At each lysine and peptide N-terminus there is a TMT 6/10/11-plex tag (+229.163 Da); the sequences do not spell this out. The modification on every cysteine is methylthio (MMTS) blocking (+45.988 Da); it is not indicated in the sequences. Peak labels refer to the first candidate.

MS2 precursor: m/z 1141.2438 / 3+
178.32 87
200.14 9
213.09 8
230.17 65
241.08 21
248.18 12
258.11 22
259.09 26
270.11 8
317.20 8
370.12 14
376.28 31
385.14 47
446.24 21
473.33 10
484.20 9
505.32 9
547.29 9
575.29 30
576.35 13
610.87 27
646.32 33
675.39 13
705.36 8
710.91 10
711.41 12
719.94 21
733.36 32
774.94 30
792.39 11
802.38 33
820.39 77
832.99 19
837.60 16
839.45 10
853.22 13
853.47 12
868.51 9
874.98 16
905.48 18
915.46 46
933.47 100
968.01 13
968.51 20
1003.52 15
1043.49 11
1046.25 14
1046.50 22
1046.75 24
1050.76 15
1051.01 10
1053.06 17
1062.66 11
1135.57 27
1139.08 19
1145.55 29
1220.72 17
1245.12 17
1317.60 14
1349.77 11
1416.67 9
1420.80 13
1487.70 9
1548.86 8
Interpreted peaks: y1+ at 376.28; y2+ at 505.32; y3+ at 576.35; y5+ at 1062.66; y7+ at 1220.72; y7++ at 610.87; y8+ at 1349.77; y8++ at 675.39; y9+ at 1420.80; y9++ at 710.91; y11+ at 1548.86; y11++ at 774.94; y12++ at 839.45; y13++ at 874.98; y15++ at 968.01; y16++ at 1003.52; y17++ at 1053.06; y19++ at 1139.08; y21++ at 1245.12; b1+ at 317.20; b2+ at 446.24; b3+ at 575.29; b4+ at 646.32; b5+ at 733.36; b6+ at 820.39; b7+ at 933.47; b9+ at 1145.55; b11+ at 1317.60; b12+ at 1416.67; b13+ at 1487.70; b6-H2O+ at 802.38; b7-H2O+ at 915.46; a3+ at 547.29; a5+ at 705.36; a6+ at 792.39; a7+ at 905.48; prec-NH3+++ at 1135.57; int. PN[Deamidated] at 213.09; int. EE-H2O at 241.08; int. AGE at 258.11; int. EE at 259.09; int. PN[Deamidated]G at 270.11; int. PN[Deamidated]GD at 385.14; int. PN[Deamidated]GDV at 484.20; cleaved tag at 230.17; y9++ 13C at 711.41; y15++ 13C at 968.51
Interpretation: SEEASSLPN[Deamidated]GDVAGEAEGAAEGTEKAEK (confidence 98%)
PTMs: deamidation on N9
Formula: C134[13C]12H236N33[15N]3O57
Calculated mass: 3420.6989 Da
Bonds covered: 21 of 27
Protein: SH3 domain-binding glutamic acid-rich protein (Sh3bgr, Q9WUZ7)
Species: Mus musculus
Order taken from the database: P8-N9, G10-D11, G14-E15, G18-A19, G22-T23, E24-K25

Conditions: Organism of origin: Mus musculus. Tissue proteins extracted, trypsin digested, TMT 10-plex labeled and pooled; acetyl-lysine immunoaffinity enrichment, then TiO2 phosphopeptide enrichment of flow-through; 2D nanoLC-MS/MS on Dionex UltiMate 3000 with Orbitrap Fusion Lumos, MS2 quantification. Sample conditions: strain: C57BL/6J; material: quadriceps muscle; extract: TiO2 phosphopeptide enrichment (acetyl-lysine flow-through); sex: male; mixed groups: young, aged, aged + Corylin, pooled reference. Proteins were cut into peptides with trypsin. Recorded on Orbitrap Fusion Lumos.